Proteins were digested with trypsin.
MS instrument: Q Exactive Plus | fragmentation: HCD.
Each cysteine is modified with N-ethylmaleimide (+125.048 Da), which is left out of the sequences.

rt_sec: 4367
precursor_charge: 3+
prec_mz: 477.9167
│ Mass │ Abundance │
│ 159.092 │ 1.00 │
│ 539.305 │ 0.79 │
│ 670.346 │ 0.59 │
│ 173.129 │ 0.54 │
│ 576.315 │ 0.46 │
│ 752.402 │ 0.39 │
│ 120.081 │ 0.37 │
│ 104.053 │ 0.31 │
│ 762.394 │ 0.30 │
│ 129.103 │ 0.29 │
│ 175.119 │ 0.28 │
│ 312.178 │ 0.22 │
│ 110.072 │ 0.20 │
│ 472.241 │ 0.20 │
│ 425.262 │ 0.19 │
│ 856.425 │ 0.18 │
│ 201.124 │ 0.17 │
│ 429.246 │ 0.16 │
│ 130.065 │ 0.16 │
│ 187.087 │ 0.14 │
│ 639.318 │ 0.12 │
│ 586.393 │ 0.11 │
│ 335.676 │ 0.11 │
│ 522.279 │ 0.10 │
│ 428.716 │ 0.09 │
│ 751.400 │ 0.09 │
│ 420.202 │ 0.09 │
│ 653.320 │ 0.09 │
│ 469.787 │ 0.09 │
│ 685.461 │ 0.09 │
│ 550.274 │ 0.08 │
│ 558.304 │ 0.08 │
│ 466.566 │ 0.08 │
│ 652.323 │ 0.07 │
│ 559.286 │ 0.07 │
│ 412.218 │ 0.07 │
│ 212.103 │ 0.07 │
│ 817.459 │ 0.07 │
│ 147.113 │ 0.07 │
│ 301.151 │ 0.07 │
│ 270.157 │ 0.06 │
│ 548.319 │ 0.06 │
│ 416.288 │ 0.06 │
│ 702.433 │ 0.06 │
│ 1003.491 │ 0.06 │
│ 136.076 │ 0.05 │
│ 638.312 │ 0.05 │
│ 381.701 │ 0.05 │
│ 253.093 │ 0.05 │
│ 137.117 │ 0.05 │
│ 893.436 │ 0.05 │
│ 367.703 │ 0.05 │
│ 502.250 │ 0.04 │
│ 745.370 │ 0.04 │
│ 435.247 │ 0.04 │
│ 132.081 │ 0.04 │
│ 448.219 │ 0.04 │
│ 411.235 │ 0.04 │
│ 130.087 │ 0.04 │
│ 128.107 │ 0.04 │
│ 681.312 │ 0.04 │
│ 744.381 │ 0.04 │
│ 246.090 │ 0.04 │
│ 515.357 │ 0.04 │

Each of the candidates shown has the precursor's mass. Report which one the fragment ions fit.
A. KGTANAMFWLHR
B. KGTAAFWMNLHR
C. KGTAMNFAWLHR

B fits best. For the b and y ions, the match counts are 4 for A, 17 for B and 5 for C.

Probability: 99%
Fragment assignments:
175.119: y1
312.178: y2
425.262: y3
539.305: y4
270.157: y4++
670.346: y5
335.676: y5++
856.425: y6
428.716: y6++
1003.491: y7
502.250: y7++
652.323: y11++
429.246: b5
576.315: b6
762.394: b7
381.701: b7++
893.436: b8
522.279: y4-NH3
653.320: y5-NH3
420.202: y6-NH3++
411.235: b5-H2O
412.218: b5-NH3
558.304: b6-H2O
559.286: b6-NH3
744.381: b7-H2O
745.370: b7-NH3
548.319: a6
472.241: precursor-NH3+++
246.090: int MN
301.151: int GTAA
104.053: imm M
110.072: imm H
120.081: imm F
159.092: imm W